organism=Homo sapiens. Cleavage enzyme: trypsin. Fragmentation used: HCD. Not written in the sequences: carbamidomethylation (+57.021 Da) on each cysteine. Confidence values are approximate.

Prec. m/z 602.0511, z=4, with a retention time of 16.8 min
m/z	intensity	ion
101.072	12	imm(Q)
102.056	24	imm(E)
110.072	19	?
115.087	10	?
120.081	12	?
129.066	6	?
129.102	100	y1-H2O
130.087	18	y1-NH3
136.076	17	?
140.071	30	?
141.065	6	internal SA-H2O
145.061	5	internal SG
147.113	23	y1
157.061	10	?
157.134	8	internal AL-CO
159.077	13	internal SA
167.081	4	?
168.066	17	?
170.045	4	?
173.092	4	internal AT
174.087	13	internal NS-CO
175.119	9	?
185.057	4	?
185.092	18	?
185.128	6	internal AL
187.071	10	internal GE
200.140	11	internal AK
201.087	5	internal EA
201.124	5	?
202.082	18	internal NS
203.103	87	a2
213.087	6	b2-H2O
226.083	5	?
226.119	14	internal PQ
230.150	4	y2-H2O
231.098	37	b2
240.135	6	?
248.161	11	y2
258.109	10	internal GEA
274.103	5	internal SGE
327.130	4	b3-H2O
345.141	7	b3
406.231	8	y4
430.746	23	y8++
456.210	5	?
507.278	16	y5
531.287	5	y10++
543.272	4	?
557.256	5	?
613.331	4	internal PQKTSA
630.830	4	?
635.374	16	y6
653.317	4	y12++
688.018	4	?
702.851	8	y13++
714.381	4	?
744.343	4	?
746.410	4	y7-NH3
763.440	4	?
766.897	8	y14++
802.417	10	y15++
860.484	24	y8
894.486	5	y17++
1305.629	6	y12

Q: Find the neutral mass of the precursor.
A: 2404.175 Da, calculated as (m/z − 1.00728) × 4.

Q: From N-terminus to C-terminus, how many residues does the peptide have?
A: Residue count: 23.

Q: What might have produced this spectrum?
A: {"TENSGEALAKVEDSNPQKTSATK": "99%"}